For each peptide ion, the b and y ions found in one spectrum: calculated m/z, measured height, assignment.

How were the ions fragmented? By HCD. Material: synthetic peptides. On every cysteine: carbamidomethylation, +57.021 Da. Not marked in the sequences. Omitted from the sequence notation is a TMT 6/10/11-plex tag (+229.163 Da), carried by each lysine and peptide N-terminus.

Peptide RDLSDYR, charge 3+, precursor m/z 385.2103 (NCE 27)
175.12  3.0 y1, 193.64  2.0 b1++, 251.15  11.0 b2++
338.18  57.0 y2, 351.21  2.0 b4++, 408.72  100.0 b5++
453.21  3.0 y3, 490.26  3.0 b6++, 540.24  4.0 y4
653.33  3.0 y5

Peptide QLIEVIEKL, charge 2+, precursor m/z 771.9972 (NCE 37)
358.23  100.0 b1, 471.31  76.0 b2, 489.36  47.0 y2
584.40  47.0 b3, 618.40  35.0 y3, 706.45  32.0 b8++
713.44  60.0 b4, 731.49  37.0 y4, 812.51  47.0 b5
830.55  28.0 y5, 925.59  26.0 b6, 959.60  42.0 y6
1054.63  22.0 b7, 1072.68  32.0 y7, 1185.77  28.0 y8

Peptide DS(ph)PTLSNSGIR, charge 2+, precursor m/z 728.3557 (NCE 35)
175.12  50.0 y1, 288.20  3.0 y2, 345.20  80.0 b1
512.20  31.0 b2, 546.30  7.0 y5, 633.33  18.0 y6
746.42  9.0 y7, 823.38  2.0 b5, 847.46  4.0 y8
944.52  100.0 y9

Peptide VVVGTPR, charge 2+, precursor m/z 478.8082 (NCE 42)
175.12  73.6 y1, 272.17  47.2 y2, 329.24  100.0 b1
373.22  4.2 y3, 428.31  100.0 b2, 430.24  15.3 y4
527.38  48.6 b3, 529.31  20.8 y5, 584.40  80.6 b4
628.38  44.4 y6, 685.44  30.6 b5

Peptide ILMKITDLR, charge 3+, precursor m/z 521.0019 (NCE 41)
175.12  27.0 y1, 288.20  100.0 y2, 343.25  12.0 b1
403.23  1.0 y3, 456.34  10.0 b2, 472.82  15.0 b4++
504.28  1.0 y4, 529.36  5.0 b5++, 553.33  1.0 y7++
579.89  4.0 b6++, 587.38  5.0 b3, 609.88  4.0 y8++
617.36  2.0 y5, 637.40  37.0 b7++

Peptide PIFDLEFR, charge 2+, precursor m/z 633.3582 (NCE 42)
175.12  57.0 y1, 322.19  100.0 y2, 327.22  2.0 b1
440.31  25.0 b2, 451.23  4.0 y3, 564.31  62.0 y4
587.38  9.0 b3, 679.34  5.0 y5, 702.40  80.0 b4
815.49  16.0 b5, 826.41  8.0 y6, 939.49  4.0 y7
944.53  14.0 b6

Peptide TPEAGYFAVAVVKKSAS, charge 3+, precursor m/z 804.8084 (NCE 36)
331.22  100.0 b1, 489.82  7.0 y5++, 539.36  12.0 y6++
557.31  13.0 b3, 588.89  13.0 y7++, 621.38  17.0 y4
624.41  15.0 y8++, 628.35  8.0 b4, 673.94  10.0 y9++
685.37  17.0 b5, 709.46  9.0 y10++, 782.99  10.0 y11++
848.44  25.0 b6, 864.53  3.0 y12++, 893.04  6.0 y13++
896.52  7.0 b13++, 928.56  11.0 y14++, 978.63  15.0 y5
993.08  3.0 y15++, 995.50  8.0 b7, 1041.60  50.0 y16++
1066.54  12.0 b8, 1077.70  16.0 y6, 1165.61  4.0 b9
1176.77  10.0 y7, 1236.65  4.0 b10, 1247.81  15.0 y8
1335.71  2.0 b11, 1346.88  5.0 y9, 1417.91  3.0 y10
1564.98  1.0 y11

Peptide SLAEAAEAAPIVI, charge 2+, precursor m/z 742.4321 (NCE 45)
132.10  3.0 y1, 231.17  17.0 y2, 317.20  22.0 b1
344.25  4.0 y3, 430.29  28.0 b2, 441.31  3.0 y4
501.32  32.0 b3, 630.37  96.0 b4, 701.40  100.0 b5
772.44  75.0 b6, 901.48  54.0 b7, 972.52  24.0 b8
1043.56  8.0 b9

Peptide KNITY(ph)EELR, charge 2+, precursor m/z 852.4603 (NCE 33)
175.12  63.0 y1, 288.20  100.0 y2, 417.25  22.0 y3
458.31  2.0 b4++, 546.29  5.0 y4, 579.82  4.0 b5++
587.43  27.0 b1, 644.34  10.0 b6++, 701.47  14.0 b2
708.86  26.0 b7++, 765.40  28.0 b8++, 789.32  4.0 y5
814.56  10.0 b3, 890.37  11.0 y6, 915.60  6.0 b4
1003.45  9.0 y7, 1117.49  19.0 y8, 1158.63  3.0 b5
1287.68  10.0 b6, 1416.72  30.0 b7, 1529.80  19.0 b8

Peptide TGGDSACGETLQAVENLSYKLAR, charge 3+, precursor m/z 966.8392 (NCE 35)
175.12  40.3 y1, 246.16  11.9 y2, 331.22  23.9 b1
358.75  4.5 y4++, 359.24  13.4 y3, 388.24  7.5 b2
440.28  7.5 y5++, 445.26  9.0 b3, 483.80  13.4 y6++
540.34  13.4 y7++, 560.29  97.0 b4, 597.36  47.8 y8++
647.32  34.3 b5, 661.89  22.4 y9++, 711.42  22.4 y10++
716.50  13.4 y4, 718.36  86.6 b6, 746.94  26.9 y11++
810.97  34.3 y12++, 867.51  17.9 y13++, 878.39  79.1 b7
879.56  16.4 y5, 918.03  32.8 y14++, 935.41  40.3 b8
982.55  3.0 y15++, 1011.07  11.9 y16++, 1064.45  97.0 b9
1079.68  25.4 y7, 1091.08  13.4 y17++, 1126.60  9.0 y18++
1165.50  82.1 b10, 1170.11  43.3 y19++, 1193.72  59.7 y8
1270.64  9.0 b20++, 1278.58  43.3 b11, 1284.65  17.9 y22++
1322.76  100.0 y9, 1327.18  9.0 b21++, 1362.70  31.3 b22++
1406.64  22.4 b12, 1421.83  62.7 y10, 1477.68  17.9 b13
1492.87  64.2 y11, 1576.75  7.5 b14, 1620.93  32.8 y12
1705.79  4.5 b15, 1734.01  10.4 y13, 1835.06  4.5 y14

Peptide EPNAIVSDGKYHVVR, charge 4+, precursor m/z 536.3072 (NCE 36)
175.12  18.0 y1, 255.66  2.0 y4++, 274.19  3.0 y2
344.22  1.0 y6+++, 359.21  26.0 b1, 363.22  5.0 y7+++
373.26  5.0 y3, 401.57  2.0 y8+++, 430.58  7.0 y9+++
456.27  7.0 b2, 463.60  6.0 y10+++, 501.29  1.0 y11+++
510.31  4.0 y4, 515.82  1.0 y6++, 544.33  53.0 y7++
570.31  51.0 b3, 601.85  17.0 y8++, 641.35  92.0 b4
645.36  84.0 y9++, 673.38  3.0 y5, 694.90  100.0 y10++
751.44  9.0 y11++, 754.43  17.0 b5, 786.96  1.0 y12++

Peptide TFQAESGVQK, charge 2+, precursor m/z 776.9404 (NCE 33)
331.22  95.0 b1, 376.28  100.0 y1, 478.29  55.0 b2
504.33  69.0 y2, 603.40  16.0 y3, 606.34  83.0 b3
660.42  45.0 y4, 677.38  39.0 b4, 747.46  80.0 y5
806.42  65.0 b5, 876.50  39.0 y6, 893.46  26.0 b6
947.54  54.0 y7, 950.48  32.0 b7, 1049.55  35.0 b8
1075.59  21.0 y8, 1177.61  20.0 b9, 1222.66  25.0 y9

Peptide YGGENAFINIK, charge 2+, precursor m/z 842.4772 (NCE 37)
376.28  100.0 y1, 393.23  40.0 b1, 450.26  15.0 b2
489.36  44.0 y2, 507.28  16.0 b3, 603.40  68.0 y3
636.32  29.0 b4, 716.49  36.0 y4, 750.36  48.0 b5
821.40  63.0 b6, 863.56  26.0 y5, 934.59  21.0 y6
968.47  77.0 b7, 1048.64  15.0 y7, 1081.55  36.0 b8
1177.68  4.0 y8, 1195.59  45.0 b9, 1234.70  4.0 y9
1291.72  22.0 y10, 1308.68  19.0 b10

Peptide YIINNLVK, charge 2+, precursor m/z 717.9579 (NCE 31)
376.28  100.0 y1, 393.23  71.8 b1, 475.34  32.4 y2
506.32  66.2 b2, 588.43  19.7 y3, 619.40  33.8 b3
733.44  19.7 b4, 816.51  45.1 y5, 847.49  33.8 b5
929.60  39.4 y6, 960.57  38.0 b6, 1042.68  38.0 y7
1059.64  39.4 b7